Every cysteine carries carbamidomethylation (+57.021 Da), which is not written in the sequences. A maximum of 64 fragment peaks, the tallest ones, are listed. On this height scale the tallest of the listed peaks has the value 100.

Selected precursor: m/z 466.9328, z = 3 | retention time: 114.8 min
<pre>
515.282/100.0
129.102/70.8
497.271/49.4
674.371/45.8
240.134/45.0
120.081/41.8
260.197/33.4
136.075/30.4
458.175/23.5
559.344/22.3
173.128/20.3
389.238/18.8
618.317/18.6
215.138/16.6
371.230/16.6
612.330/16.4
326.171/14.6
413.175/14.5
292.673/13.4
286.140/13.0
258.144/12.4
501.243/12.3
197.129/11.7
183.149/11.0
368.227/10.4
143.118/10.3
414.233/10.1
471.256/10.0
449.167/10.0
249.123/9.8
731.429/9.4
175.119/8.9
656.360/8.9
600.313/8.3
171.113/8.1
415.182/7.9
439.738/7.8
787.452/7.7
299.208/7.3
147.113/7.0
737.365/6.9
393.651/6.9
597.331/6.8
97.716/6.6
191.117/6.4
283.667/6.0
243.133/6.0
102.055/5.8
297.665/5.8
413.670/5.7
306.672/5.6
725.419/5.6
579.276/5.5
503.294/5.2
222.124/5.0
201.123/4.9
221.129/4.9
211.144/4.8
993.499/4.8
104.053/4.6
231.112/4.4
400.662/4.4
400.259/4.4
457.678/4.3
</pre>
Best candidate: KAVDTPIDGIEKL - 0.99
Formula: C62H107N15O21; Calculated mass: 1397.7766 Da; Error: -0.0 ppm; Matched intensity: 43%; Bonds covered: 8 of 12; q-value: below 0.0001; Residues whose order the peaks leave open: K1-V3, G9-I10, K12-L13
Assignments: {"102.055": "immonium E", "258.144": "b5(2+)", "260.197": "y2", "286.140": "AVD internal", "297.665": "b6-H2O(2+)", "299.208": "b3", "306.672": "b6(2+)", "326.171": "PID internal", "371.230": "y3-H2O", "389.238": "y3", "414.233": "b4", "415.182": "DGIE internal", "497.271": "b5-H2O", "515.282": "b5", "559.344": "y5", "612.330": "b6", "656.360": "y6-H2O", "674.371": "y6", "725.419": "b7", "787.452": "y7"}

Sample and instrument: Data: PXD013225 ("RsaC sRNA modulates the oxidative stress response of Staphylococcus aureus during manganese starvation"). In terms of species, the sample is from Staphylococcus aureus. Recorded for this sample: material: cytoplasmic proteins; method: label-free nanoLC-MS/MS. The peptides result from digestion with trypsin.